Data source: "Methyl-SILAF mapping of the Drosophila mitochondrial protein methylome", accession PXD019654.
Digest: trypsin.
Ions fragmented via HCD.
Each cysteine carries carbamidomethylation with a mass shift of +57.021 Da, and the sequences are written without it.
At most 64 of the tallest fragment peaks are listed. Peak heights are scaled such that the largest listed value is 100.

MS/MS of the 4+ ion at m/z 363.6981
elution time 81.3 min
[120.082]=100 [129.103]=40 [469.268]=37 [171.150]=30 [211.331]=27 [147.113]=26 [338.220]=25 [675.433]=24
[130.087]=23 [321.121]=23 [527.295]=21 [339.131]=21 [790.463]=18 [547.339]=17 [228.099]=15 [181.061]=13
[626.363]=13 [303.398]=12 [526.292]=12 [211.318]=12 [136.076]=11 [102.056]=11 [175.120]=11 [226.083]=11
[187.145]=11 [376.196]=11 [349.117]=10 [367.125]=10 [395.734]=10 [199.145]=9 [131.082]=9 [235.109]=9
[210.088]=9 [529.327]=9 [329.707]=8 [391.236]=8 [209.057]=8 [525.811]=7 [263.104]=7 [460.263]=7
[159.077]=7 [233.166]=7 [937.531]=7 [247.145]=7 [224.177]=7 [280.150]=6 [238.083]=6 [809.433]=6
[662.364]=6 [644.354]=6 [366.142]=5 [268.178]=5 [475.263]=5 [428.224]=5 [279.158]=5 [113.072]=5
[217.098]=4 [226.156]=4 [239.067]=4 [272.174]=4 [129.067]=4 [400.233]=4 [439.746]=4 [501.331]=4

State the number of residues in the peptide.
Peptide length = 12 residues.

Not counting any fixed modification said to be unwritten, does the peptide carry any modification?
No modifications to list.

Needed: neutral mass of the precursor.
The value is 1450.763 Da, the product of (m/z − 1.00728) and 4.

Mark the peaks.
y1 (147.113) | y3 (391.236) | y4 (547.339) | y5 (675.433) | y5^2 (338.220) | y6 (790.463) | y6^2 (395.734) | y7 (937.531) | y7^2 (469.268) | y8^2 (525.811) | y1-18 (129.103) | y1-17 (130.087) | y4-18 (529.327) | y5-17^2 (329.707) | y7-18^2 (460.263) | b2-18 (226.083) | a1 (102.056) | internal GT-28 (131.082) | internal GT (159.077) | internal FD-28 (235.109) | internal FD (263.104) | internal DKR (400.233) | immonium F (120.082)

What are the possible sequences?
- ENGTIFDKRPFK 0.99

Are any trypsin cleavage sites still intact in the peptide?
1, C-terminal to K8.

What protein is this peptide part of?
RE40412p (Dmel\CG3420, Q8SYQ8), residues 48 to 59.